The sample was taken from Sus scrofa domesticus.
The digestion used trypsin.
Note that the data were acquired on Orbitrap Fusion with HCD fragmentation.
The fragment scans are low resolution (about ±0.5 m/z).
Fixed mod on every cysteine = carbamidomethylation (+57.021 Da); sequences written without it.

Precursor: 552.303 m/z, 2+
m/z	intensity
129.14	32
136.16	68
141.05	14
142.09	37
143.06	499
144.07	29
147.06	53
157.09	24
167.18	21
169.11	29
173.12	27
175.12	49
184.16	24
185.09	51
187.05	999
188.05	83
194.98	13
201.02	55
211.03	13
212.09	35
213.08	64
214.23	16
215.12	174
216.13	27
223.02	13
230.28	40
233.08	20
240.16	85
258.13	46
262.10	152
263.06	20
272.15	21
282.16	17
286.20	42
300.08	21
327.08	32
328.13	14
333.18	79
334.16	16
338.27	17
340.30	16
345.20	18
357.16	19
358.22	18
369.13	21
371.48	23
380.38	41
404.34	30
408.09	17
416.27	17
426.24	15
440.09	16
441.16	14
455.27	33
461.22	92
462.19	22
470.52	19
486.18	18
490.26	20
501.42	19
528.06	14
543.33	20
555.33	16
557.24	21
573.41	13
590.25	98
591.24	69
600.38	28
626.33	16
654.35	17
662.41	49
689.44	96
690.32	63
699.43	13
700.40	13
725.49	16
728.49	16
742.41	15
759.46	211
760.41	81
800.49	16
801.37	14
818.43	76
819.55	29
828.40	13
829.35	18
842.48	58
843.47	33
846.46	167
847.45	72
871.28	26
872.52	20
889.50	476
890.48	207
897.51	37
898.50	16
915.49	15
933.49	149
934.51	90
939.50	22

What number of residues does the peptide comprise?
The peptide is 11 residues long.

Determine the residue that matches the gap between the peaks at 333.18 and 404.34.
Difference 71.16, in line with alanine (A) (residue mass 71.04).

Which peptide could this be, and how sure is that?
- TIAEVEGASVK 0.99

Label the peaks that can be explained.
129.14 [y1-H2O] | 147.06 [y1] | 187.05 [a2] | 215.12 [b2] | 258.13 [a3] | 286.20 [b3] | 333.18 [y3] | 404.34 [y4] | 461.22 [y5] | 462.19 [y5 M+1] | 590.25 [y6] | 689.44 [y7] | 818.43 [y8] | 819.55 [y8 M+1] | 889.50 [y9] | 890.48 [y9 M+1] | 939.50 [b10-H2O]

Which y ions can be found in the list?
y1, y3, y4, y5, y6, y7, y8 and y9.

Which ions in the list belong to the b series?
b2 and b3.

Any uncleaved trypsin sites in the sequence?
No missed cleavages.

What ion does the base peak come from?
That's a2 at m/z 187.05, in other words the first 2 residues (TI), charge 1+, minus CO.